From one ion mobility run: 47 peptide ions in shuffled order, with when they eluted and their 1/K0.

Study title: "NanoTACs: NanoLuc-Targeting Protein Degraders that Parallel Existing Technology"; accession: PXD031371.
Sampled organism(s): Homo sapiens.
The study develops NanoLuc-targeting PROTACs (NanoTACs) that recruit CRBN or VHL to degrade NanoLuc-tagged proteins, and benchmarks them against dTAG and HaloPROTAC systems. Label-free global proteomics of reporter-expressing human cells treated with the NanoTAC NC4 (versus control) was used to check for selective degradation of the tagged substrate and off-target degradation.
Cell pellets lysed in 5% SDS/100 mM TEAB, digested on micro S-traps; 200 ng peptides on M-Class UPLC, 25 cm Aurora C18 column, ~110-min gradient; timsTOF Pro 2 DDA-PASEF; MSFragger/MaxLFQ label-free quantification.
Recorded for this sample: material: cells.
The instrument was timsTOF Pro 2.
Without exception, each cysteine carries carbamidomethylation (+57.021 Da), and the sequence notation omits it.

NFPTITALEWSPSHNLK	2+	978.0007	93.4	1.208
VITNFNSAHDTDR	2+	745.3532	39.5	1.006
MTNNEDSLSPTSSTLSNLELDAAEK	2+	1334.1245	91.1	1.318
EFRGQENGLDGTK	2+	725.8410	36.3	0.953
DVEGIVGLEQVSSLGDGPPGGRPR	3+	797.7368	92.1	0.977
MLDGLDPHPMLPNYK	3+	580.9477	84.0	0.848
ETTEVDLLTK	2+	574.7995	61.4	0.866
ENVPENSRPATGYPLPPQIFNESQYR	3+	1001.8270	89.3	1.013
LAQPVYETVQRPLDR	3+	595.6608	63.2	0.810
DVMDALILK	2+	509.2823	92.6	0.837
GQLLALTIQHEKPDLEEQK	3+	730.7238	71.8	0.944
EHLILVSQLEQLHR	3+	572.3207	80.0	0.830
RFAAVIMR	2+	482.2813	48.2	0.823
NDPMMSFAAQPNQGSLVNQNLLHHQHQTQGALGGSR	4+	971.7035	80.1	1.058
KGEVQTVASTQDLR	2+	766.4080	42.8	0.987
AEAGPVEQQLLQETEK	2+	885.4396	74.3	1.059
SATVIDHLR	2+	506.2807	42.2	0.836
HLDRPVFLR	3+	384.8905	49.2	0.758
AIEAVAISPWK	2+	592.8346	80.7	0.888
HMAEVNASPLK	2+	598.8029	40.8	0.889
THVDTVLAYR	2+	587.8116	48.7	0.877
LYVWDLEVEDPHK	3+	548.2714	88.7	0.821
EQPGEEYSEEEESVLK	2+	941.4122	69.5	1.118
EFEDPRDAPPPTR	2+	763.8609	45.5	0.982
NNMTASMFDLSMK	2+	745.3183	89.2	0.979
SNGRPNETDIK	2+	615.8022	12.3	0.864
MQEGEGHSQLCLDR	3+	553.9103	42.9	0.793
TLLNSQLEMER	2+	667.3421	68.2	0.940
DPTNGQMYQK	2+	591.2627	36.4	0.861
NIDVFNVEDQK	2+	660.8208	72.4	0.913
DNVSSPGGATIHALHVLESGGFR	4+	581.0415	92.8	0.871
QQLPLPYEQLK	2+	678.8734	78.6	0.955
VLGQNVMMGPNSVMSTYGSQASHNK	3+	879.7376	80.9	1.073
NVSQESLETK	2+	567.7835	35.6	0.853
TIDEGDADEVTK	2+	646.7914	43.2	0.888
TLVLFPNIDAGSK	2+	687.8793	92.9	0.952
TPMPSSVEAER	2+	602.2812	44.3	0.864
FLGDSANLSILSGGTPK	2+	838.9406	91.9	1.034
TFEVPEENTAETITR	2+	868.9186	73.8	1.055
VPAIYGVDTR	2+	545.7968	59.6	0.867
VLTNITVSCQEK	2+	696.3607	53.5	0.943
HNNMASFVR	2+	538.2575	38.6	0.851
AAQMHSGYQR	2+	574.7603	11.4	0.866
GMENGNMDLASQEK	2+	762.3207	49.5	0.971
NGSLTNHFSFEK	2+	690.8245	53.7	0.936
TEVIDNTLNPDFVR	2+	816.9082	83.0	1.026
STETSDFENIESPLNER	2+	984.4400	80.5	1.092